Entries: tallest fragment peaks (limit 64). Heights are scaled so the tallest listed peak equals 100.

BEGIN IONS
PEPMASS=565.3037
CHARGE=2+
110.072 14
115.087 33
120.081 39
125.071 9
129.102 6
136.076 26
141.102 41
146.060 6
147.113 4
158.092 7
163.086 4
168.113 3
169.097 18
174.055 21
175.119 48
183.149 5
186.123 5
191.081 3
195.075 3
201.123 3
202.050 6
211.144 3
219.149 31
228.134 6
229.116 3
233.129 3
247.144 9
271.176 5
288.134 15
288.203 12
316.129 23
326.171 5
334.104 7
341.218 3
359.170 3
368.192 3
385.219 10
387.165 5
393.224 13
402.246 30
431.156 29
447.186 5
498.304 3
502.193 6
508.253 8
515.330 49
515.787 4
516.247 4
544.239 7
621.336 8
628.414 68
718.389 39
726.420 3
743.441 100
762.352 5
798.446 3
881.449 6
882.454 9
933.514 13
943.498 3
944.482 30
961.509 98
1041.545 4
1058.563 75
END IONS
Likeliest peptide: APW[Dioxidation]DLLNLR
Confidence in the match: probable
Elemental formula: C51H80N14O15 | Calculated monoisotopic mass: 1128.5928 Da | Share of listed intensity explained: 66% | Cleavages seen: 8 of 8 | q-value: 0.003 | Protein match: Tyrosine--tRNA ligase (LOC126913064, A0A2H1V1Y3) | Protein positions: 82-90 | Species: Spodoptera frugiperda | Measured neutral mass: 1128.593 Da | Residues the ladder does not order: none
Fragment annotation: 141.102 is a2; 158.092 is y1-NH3; 169.097 is b2; 175.119 is y1; 228.134 is LN internal; 271.176 is y2-NH3; 288.134 is PW[Dioxidation]-CO internal; 288.203 is y2; 316.129 is PW[Dioxidation] internal; 334.104 is W[Dioxidation]D internal; 341.218 is LLN internal; 359.170 is a3; 385.219 is y3-NH3; 387.165 is b3; 402.246 is y3; 431.156 is PW[Dioxidation]D internal; 447.186 is W[Dioxidation]DL internal; 498.304 is y4-NH3; 502.193 is b4; 515.330 is y4; 544.239 is PW[Dioxidation]DL internal; 628.414 is y5; 726.420 is y6-NH3; 743.441 is y6; 943.498 is y7-H2O; 944.482 is y7-NH3; 961.509 is y7; 1041.545 is y8-NH3; 1058.563 is y8

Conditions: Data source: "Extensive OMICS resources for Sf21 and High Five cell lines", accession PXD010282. Organisms in this study: Spodoptera frugiperda and Trichoplusia ni. Recorded for this sample: strain: Sf21; material: cells; extract: tryptic peptides, high pH reversed-phase prefractionated; method: MaxQuant Andromeda peak list, HCD FTMS. Proteolysis: trypsin. Fragments with a clear isotope pattern were recalculated as singly charged ions.